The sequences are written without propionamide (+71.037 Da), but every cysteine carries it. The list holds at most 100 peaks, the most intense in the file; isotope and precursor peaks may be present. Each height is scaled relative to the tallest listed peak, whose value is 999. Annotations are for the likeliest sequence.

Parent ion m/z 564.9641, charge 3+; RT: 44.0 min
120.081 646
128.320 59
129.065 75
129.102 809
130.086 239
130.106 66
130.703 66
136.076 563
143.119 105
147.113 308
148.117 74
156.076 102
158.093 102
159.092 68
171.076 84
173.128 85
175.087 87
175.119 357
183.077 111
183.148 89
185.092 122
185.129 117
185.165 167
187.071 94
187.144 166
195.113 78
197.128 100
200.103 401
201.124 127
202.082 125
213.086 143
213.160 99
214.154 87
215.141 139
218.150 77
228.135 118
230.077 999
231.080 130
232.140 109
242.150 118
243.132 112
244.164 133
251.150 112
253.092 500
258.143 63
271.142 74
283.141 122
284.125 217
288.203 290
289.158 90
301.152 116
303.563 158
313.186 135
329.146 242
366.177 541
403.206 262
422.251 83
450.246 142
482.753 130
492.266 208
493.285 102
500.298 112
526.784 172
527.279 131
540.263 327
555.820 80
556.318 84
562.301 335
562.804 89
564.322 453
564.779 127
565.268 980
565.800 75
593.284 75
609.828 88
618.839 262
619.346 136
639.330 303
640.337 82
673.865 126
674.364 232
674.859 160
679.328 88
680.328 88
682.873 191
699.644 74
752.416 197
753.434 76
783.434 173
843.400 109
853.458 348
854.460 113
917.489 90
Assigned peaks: 175.12 = y1+ +R, 232.14 = y2+ +G, 289.16 = y3+ +G, 403.21 = y4+ +N, 540.26 = y5+ +H, 639.33 = y6+ +V, 752.42 = y7+ +L, 853.46 = y8+ +T, 526.78 = y10++ +AQ, 562.30 = y11++ +A, 618.84 = y12++ +L, 682.87 = y13++ +Q, 230.08 = b2+ +DN, 329.15 = b3+ +V, 158.09 = y1-NH3+, 482.75 = y9-NH3++, 673.87 = y13-H2O++, 674.36 = y13-NH3++, 202.08 = a2+, 301.15 = a3+, 271.14 = internal AAQ, 313.19 = internal QLA, 231.08 = b2+ iso1, 562.80 = y11++ iso1, 619.35 = y12++ iso1, 640.34 = y6+ iso1, 674.86 = y13-NH3++ iso1, 854.46 = y8+ iso1
Best match: DNVQLAAQTLVHNGGR
Confidence: secure
Other contenders: -
Modified residues: none | Formula: C70H117N25O24 | Error: +0.1 ppm | Cleavages seen: 13 of 15 | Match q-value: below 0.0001 | Order not shown by the fragments: D1-N2, A7-Q8

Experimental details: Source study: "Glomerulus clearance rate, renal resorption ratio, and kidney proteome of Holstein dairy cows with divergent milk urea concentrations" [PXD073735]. Origin (species): Bos taurus. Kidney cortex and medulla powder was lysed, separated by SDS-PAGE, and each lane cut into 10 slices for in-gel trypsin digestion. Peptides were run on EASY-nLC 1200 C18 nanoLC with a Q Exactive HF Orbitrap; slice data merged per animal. Sample conditions: strain: German Holstein; material: kidney cortex and medulla; medium: total mixed ration, 15% crude protein. Digestion enzyme: trypsin. Instrument of acquisition: Q Exactive HF.